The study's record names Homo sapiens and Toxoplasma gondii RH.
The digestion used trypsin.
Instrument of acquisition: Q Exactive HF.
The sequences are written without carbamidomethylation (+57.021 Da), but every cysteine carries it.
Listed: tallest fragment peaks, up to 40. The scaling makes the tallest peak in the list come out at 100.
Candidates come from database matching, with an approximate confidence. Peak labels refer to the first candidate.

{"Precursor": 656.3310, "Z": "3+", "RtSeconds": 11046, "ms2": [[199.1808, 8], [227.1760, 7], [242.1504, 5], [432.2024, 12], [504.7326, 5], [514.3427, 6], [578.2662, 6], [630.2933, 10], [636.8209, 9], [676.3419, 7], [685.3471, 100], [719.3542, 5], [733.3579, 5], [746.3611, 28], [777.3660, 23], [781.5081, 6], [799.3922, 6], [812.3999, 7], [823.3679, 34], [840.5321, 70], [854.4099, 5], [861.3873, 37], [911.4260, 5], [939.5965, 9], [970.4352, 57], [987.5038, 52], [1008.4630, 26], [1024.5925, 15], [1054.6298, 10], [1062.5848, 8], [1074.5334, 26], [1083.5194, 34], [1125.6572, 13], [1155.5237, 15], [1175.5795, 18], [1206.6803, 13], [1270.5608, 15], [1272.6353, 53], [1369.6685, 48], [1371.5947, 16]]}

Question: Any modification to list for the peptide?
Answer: Yes, this peptide carries deamidation on N10.

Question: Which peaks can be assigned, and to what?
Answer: 432.2024 -> y3, 746.3611 -> y6, 861.3873 -> y7, 1008.4630 -> y8, 504.7326 -> y8^2, 1155.5237 -> y9, 578.2662 -> y9^2, 1270.5608 -> y10, 1371.5947 -> y11, 799.3922 -> y13^2, 242.1504 -> b2, 854.4099 -> y14-H2O^2

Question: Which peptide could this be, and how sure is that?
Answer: IQQLITDFFN[+0.9840]GKEPCR (prob. 0.99)

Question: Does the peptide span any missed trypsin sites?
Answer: Yes, 1: after K12.

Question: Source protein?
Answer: Heat shock protein 70, putative (BN1205_021100, A0A0F7V4M1, Toxoplasma gondii), residues 348 to 363.

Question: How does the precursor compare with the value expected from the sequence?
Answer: The computed m/z is 656.3279; the error is therefore +4.7 ppm.

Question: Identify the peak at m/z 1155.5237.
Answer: m/z 1155.5237 is labelled y9, which refers to the last 9 residues (FFNGKEPCR), charge 1+.